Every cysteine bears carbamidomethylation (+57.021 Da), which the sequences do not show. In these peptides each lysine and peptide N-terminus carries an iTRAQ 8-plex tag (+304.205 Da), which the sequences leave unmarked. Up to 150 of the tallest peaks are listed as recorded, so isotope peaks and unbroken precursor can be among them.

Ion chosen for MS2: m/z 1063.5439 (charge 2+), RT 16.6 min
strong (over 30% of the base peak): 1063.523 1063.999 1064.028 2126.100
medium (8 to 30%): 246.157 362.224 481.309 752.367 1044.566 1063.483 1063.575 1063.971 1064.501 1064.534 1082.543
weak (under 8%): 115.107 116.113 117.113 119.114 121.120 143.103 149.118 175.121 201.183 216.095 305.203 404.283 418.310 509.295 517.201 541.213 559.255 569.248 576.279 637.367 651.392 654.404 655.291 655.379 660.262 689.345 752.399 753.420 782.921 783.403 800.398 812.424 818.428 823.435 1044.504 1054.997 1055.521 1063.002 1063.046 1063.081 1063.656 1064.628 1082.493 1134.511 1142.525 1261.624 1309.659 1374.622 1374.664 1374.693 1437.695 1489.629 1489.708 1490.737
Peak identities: y1 175.121 | y2 246.157 | y5 576.279 | y6 689.345 | y9 1044.566 | y12 1374.664 | y13 1489.708 | b2 509.295 | b3 637.367 | b4 752.399 | b7 1082.493 | b9 1309.659 | b10 1437.695 | y5-NH3 559.255 | y7-NH3 800.398 | y10-NH3 1142.525 | a2 481.309 | precursor-NH3²⁺ 1054.997 | precursor²⁺ 1063.523 | reporter 115.107 | reporter 116.113 | reporter 117.113 | reporter 119.114 | reporter 121.120
Leading candidate: GFQDNTDNIQINTDAR (prob. 0.99)
Precursor error: +18.3 ppm
Explained intensity: 39%
Precursor neutral mass: 2125.073 Da
Residues the ladder does not order: G1-F2, N5-D7, N8-I9, N12-D14

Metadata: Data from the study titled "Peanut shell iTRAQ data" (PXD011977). The sample analysed here came from Arachis hypogaea. Conditions of this sample: run type: fraction series; material: shell; extract: high-pH reversed-phase peptide fraction; itraq channels: mixed treatment conditions. Digest: trypsin. MS used: TripleTOF 5600.